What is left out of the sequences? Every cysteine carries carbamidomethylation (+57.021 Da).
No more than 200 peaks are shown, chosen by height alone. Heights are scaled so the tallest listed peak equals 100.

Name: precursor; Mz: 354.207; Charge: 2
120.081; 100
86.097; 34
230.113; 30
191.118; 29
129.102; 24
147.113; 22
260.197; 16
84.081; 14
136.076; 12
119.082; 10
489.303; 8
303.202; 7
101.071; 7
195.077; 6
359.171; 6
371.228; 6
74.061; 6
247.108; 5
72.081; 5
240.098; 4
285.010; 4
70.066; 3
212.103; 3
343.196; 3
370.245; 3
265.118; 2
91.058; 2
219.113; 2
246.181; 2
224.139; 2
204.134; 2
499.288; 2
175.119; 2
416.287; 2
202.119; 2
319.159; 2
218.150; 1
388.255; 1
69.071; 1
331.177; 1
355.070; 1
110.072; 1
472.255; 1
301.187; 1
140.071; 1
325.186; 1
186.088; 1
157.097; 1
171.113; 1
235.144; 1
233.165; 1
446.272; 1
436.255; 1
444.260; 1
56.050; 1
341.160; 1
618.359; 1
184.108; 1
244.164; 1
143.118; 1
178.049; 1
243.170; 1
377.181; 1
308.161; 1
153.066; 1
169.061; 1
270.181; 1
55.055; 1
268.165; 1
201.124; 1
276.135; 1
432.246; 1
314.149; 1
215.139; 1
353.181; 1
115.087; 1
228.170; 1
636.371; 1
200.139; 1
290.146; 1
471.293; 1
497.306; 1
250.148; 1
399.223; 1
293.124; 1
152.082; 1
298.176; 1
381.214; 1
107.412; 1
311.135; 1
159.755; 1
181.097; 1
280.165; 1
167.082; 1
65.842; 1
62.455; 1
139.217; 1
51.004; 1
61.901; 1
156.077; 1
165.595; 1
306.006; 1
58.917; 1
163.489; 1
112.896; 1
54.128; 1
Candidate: AFASAIK
ID confidence: 85%
Modified residues: none
Calculated mass: 706.4014 Da
Matched intensity: 70%
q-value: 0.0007
Protein match: Oligopeptide transporter 2 (OPT2, Q06593)
Species: Saccharomyces cerevisiae
Neutral mass: 706.399 Da
Stretches of unproven order: none
Peak identities: {"84.081": "immonium K-NH3", "86.097": "immonium L/I", "120.081": "immonium F", "129.102": "y1-H2O", "147.113": "y1", "191.118": "a2", "201.124": "y4-NH3(2+)", "212.103": "internal ASA-H2O", "219.113": "b2", "230.113": "internal ASA", "243.170": "y2-NH3", "260.197": "y2", "290.146": "b3", "343.196": "internal ASAI", "359.171": "b4-H2O", "377.181": "b4", "471.293": "y5-H2O", "489.303": "y5", "618.359": "y6-H2O", "636.371": "y6"}

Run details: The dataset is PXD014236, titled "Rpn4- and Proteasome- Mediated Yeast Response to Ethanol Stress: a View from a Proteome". The sample originates from Saccharomyces cerevisiae. The sample: medium: YPD. Enzymatic digestion was performed using trypsin. Measured on Q Exactive HF.